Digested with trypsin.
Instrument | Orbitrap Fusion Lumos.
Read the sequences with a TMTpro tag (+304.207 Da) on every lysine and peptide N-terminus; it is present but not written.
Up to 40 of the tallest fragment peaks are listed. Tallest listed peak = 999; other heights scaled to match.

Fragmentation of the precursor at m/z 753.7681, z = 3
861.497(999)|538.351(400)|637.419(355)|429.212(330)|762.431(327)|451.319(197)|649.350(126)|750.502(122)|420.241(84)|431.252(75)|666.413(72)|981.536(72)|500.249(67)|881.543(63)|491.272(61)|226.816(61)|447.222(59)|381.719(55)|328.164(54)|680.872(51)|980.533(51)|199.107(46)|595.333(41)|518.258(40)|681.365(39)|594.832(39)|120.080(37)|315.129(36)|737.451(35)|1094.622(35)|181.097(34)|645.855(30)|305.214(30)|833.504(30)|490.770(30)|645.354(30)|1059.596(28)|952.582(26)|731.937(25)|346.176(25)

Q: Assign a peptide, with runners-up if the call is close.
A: N(+0.98)GTALVPTFTAMIVSK [near certain]

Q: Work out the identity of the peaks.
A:
- immonium F, 120.080
- int(PT-H2O), 181.097
- int(PT), 199.107
- whole tag, 305.214
- int(PTF-H2O), 328.164
- int(PTF), 346.176
- b1, 420.241
- int(PTFT), 447.222
- y1, 451.319
- int(PTFTA), 518.258
- y2, 538.351
- y3, 637.419
- b4, 649.350
- y4, 750.502
- b5, 762.431
- a6, 833.504
- b6, 861.497
- y5, 881.543
- y6, 952.582
- b8, 1059.596

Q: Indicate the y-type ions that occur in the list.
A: y1, y2, y3, y4, y5 and y6.

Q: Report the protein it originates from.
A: DNA topoisomerase 1 (topA, Q6MP96), residues 531 to 546.

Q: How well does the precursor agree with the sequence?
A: From the calculated m/z, 753.7687, an error of -0.7 ppm follows.